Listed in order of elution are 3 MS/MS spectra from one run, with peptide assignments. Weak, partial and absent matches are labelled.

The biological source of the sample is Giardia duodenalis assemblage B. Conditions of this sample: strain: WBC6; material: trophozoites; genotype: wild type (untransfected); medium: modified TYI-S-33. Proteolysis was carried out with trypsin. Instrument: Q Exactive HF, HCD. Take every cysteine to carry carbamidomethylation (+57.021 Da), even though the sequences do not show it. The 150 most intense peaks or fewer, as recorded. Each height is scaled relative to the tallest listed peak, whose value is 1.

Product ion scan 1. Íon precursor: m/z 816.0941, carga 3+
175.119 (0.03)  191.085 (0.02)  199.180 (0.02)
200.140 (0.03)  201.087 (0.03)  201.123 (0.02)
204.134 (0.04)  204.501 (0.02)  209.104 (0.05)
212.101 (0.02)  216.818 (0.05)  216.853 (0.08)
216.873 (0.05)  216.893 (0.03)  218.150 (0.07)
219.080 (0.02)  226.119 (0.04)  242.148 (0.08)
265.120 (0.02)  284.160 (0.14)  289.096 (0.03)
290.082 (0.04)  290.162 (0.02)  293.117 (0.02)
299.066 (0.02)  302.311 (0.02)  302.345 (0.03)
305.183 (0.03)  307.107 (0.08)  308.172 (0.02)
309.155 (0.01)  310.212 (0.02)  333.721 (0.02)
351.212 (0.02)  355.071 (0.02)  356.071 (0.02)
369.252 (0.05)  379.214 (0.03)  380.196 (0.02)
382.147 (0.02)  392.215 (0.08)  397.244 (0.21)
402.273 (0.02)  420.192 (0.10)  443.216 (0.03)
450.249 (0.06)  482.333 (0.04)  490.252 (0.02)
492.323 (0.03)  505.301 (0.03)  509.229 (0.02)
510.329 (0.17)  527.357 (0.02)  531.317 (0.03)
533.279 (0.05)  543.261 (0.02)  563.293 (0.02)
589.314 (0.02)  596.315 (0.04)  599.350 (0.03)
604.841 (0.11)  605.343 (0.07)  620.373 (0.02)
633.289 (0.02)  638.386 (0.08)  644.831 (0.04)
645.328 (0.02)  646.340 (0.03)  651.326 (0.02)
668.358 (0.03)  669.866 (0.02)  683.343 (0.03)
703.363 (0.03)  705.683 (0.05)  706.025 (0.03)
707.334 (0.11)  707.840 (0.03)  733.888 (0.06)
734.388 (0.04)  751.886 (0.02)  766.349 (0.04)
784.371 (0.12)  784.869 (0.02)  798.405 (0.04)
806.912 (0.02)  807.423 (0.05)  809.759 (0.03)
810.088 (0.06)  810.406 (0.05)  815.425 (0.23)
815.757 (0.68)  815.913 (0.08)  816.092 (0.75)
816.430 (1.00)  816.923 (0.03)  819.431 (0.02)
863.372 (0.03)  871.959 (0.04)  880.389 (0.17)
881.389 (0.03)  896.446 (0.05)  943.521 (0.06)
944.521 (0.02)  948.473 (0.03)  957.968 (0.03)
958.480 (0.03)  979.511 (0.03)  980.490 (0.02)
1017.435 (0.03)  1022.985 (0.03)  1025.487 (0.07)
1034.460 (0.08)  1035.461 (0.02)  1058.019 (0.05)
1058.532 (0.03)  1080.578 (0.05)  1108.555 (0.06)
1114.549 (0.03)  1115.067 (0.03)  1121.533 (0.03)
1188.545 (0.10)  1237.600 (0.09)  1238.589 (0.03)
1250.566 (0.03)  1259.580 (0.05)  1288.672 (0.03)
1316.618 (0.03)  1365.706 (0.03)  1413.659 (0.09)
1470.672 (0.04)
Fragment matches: 218.15 [y2], 402.27 [y4], 531.32 [y5], 646.34 [y6], 703.36 [y7], 979.51 [y9], 490.25 [y9++], 1108.56 [y10], 1237.60 [y11], 1365.71 [y12], 683.34 [y12++], 751.89 [y13++], 980.49 [y18++], 599.35 [b5], 943.52 [b9], 1080.58 [b10], 604.84 [b11++], 733.89 [b13++], 871.96 [b15++], 957.97 [b17++], 1058.02 [b19++], 1114.55 [b20++], 200.14 [y2-H2O], 201.12 [y2-NH3], 806.91 [b14-NH3++], 809.76 [precursor-H2O+++], 810.09 [precursor-NH3+++], 815.76 [precursor+++], 369.25 [int VLVG], 605.34 [b11++ isotope], 734.39 [b13++ isotope], 816.09 [precursor+++ isotope], 816.43 [precursor+++ 2nd isotope], 944.52 [b9 isotope]
Best candidate: RETVLVGSTHKEEYIGDEALAK via the M+1 peak
ID confidence: 99%

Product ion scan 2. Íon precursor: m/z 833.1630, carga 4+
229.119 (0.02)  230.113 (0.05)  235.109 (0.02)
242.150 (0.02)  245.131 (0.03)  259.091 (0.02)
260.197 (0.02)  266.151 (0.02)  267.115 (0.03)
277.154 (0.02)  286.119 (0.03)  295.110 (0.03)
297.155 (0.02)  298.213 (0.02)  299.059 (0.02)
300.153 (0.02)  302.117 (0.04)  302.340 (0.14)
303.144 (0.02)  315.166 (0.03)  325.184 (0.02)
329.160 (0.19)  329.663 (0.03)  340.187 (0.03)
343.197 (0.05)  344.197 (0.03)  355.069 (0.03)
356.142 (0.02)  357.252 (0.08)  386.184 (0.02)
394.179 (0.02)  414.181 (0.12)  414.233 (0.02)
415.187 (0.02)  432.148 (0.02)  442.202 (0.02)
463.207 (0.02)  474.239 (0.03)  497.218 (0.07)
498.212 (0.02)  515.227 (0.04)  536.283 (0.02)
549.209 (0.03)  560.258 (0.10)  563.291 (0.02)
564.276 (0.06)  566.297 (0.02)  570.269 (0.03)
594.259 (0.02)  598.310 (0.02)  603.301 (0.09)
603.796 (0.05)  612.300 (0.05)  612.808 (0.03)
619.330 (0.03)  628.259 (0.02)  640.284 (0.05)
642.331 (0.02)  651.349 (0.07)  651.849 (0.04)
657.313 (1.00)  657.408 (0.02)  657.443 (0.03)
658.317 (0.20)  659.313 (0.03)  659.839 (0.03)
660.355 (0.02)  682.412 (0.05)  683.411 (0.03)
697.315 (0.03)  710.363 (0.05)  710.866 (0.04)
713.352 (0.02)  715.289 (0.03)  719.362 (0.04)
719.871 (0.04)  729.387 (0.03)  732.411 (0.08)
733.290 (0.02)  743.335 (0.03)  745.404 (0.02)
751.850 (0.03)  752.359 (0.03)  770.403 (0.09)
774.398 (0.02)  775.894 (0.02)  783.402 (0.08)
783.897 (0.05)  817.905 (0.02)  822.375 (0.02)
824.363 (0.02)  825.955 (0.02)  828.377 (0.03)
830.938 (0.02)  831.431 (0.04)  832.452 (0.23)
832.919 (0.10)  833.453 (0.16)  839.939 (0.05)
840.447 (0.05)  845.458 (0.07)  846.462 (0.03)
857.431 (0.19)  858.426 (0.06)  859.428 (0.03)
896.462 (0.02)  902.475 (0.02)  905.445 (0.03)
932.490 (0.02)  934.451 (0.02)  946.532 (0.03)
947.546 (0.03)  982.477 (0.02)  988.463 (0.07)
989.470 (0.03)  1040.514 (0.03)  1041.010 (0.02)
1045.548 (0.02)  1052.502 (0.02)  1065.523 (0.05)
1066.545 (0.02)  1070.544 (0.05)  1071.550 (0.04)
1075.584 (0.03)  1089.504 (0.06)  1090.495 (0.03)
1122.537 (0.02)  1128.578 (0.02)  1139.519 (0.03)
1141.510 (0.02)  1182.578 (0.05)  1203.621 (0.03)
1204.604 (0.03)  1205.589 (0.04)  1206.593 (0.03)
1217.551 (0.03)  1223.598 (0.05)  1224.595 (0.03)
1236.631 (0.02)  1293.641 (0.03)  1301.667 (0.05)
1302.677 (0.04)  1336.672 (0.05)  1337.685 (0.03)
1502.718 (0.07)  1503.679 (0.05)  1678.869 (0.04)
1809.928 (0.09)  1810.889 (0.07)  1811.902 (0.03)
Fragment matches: 463.21 [y3], 560.26 [y4], 657.31 [y5], 329.16 [y5++], 770.40 [y6], 857.43 [y7], 988.46 [y8], 1089.50 [y9], 1217.55 [y10], 1502.72 [y13], 751.85 [y13++], 340.19 [b3], 564.28 [b5], 845.46 [b8], 902.48 [b9], 1065.52 [b10], 1122.54 [b11], 1223.60 [b12], 612.30 [b12++], 1336.67 [b13], 719.36 [b14++], 783.40 [b15++], 1678.87 [b16], 839.94 [b16++], 640.28 [y5-NH3], 743.34 [y13-NH3++], 1205.59 [b12-H2O], 603.30 [b12-H2O++], 659.84 [b13-H2O++], 710.36 [b14-H2O++], 774.40 [b15-H2O++], 830.94 [b16-H2O++], 831.43 [b16-NH3++], 536.28 [a5], 230.11 [int TQ], 242.15 [int QL], 286.12 [int PGM], 302.12 [int M(ox)PG], 325.18 [int ITQ-H2O], 343.20 [int ITQ], 414.18 [int PGMQ], 515.23 [int PGMQT], 329.66 [y5++ isotope], 415.19 [int PGMQ isotope], 658.32 [y5 isotope], 710.87 [b14-H2O++ isotope], 752.36 [y13++ isotope], 783.90 [b15++ isotope], 840.45 [b16++ isotope], 846.46 [b8 isotope], 989.47 [y8 isotope], 1206.59 [b12-H2O isotope], 1224.60 [b12 isotope], 1337.69 [b13 isotope]
Best candidate: PIESHPAIGYGTITQLM(ox)PGMQTMSLPPQCR via the M+2 peak
ID confidence: 50%
Other possibilities: PIESHPAIGYGTITQLMPGM(ox)QTMSLPPQCR via the M+2 peak (40%)
Too few site-determining ions to place the modification firmly.

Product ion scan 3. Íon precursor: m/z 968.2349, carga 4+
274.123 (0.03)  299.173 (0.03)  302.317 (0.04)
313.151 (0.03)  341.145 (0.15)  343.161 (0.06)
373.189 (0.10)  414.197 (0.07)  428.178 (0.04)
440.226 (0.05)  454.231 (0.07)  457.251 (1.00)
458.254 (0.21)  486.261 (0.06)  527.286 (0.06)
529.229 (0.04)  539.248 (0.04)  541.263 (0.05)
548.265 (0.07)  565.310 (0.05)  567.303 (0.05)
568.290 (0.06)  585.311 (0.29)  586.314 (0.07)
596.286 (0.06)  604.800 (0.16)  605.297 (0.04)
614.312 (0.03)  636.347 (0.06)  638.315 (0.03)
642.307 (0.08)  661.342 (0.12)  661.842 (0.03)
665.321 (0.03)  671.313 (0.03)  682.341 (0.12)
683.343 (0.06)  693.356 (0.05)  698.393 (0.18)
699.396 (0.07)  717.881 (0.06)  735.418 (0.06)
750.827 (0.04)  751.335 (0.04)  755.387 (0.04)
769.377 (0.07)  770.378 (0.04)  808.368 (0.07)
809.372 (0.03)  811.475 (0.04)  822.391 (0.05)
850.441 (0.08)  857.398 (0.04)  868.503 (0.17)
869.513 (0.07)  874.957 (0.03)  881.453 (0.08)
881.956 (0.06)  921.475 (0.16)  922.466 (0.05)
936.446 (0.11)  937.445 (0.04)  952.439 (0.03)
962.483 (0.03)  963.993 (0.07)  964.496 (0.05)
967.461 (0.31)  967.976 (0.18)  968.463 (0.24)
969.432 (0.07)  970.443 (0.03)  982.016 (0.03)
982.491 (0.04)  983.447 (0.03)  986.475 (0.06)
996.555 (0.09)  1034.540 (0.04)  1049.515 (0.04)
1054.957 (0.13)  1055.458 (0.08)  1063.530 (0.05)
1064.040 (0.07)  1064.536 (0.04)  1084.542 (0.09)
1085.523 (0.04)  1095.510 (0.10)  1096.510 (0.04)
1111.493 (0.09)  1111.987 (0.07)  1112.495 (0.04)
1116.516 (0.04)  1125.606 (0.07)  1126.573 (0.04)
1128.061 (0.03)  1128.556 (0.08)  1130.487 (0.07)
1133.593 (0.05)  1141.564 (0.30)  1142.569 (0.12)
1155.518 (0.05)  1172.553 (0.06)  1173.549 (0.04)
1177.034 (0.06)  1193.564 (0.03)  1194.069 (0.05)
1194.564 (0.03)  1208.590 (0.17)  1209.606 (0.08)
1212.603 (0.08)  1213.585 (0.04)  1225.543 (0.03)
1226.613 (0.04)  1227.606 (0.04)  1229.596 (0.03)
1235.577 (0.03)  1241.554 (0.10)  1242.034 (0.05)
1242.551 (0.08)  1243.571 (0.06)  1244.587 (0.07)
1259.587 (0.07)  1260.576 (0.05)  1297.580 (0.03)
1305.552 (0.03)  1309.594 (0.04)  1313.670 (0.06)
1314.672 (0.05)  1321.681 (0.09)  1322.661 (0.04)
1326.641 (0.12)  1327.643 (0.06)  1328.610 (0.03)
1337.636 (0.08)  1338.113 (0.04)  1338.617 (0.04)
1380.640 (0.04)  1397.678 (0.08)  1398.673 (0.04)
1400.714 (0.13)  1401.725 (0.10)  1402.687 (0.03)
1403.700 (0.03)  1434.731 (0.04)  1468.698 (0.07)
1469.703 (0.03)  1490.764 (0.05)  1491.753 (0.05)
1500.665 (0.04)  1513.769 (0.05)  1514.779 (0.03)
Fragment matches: 457.25 [y4], 585.31 [y5], 698.39 [y6], 811.48 [y7], 868.50 [y8], 996.56 [y9], 1125.61 [y10], 1313.67 [y12], 1400.71 [y13], 1513.77 [y14], 963.99 [y19++], 373.19 [b3], 986.48 [b10], 1172.55 [b11], 1259.59 [b12], 440.23 [y4-NH3], 568.29 [y5-NH3], 1155.52 [b11-NH3], 1241.55 [b12-H2O], 299.17 [int QGL], 341.15 [int PEN], 343.16 [int PTSG], 414.20 [int PTSGA], 428.18 [int SPEN], 454.23 [int PENI], 682.34 [int PENILD], 458.25 [y4 isotope], 586.31 [y5 isotope], 683.34 [int PENILD isotope], 699.40 [y6 isotope], 869.51 [y8 isotope], 964.50 [y19++ isotope], 1173.55 [b11 isotope], 1242.55 [b12-H2O isotope], 1314.67 [y12 isotope], 1401.73 [y13 isotope], 1514.78 [y14 isotope]
Best candidate: VICLGNSNGAWSPENILDPTSGAISSTEQGLLQPGQR via the M+3 peak
ID confidence: 75%
Other possibilities: VICLGNSNGAWSPEN(deam)ILDPTSGAISSTEQGLLQPGQR via the M+2 peak (10%)
Either deamidation, or the instrument picked a heavier isotope.